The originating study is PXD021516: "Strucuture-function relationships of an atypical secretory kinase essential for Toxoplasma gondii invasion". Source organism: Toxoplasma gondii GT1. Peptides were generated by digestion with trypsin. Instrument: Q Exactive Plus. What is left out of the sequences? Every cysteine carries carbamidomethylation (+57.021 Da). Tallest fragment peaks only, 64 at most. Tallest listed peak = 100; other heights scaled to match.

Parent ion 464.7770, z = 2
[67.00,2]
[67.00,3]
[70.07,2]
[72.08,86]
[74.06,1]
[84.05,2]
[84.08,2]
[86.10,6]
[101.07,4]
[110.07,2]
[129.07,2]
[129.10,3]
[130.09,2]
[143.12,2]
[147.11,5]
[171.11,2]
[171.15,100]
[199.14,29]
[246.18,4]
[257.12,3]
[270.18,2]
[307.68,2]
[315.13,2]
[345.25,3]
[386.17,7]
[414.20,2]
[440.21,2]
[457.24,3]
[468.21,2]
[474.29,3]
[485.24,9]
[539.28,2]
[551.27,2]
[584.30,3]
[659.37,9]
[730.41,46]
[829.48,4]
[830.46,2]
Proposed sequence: VVAGQEVVK 99%
Chemical formula: C41H73N11O13
Monoisotopic mass: 927.5389 Da
Precursor mass error: +0.6 ppm
Intensity explained: 89%
Backbone bonds with an ion: 7 of 8
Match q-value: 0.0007
Taxon: Toxoplasma gondii
Observed mass: 927.539 Da
Order taken from the database: G4-Q5
Ions assigned: a2 = 171.15 | imm V = 72.08 | y7 = 730.41 | b2 = 199.14 | y6 = 659.37 | internal-AGQE = 386.17 | y1 = 147.11 | y8 = 829.48 | imm Q = 101.07 | y2 = 246.18 | y3 = 345.25 | y1-H2O = 129.10 | internal-AGQ = 257.12 | y4 = 474.29 | b6 = 584.30 | internal-VA = 171.11 | imm K-NH3 = 84.08 | internal-GQEV = 414.20 | internal-VA-CO = 143.12 | internal-GQE = 315.13 | y1-NH3 = 130.09 | internal-AG = 129.07 | imm E-H2O = 84.05 | b3 = 270.18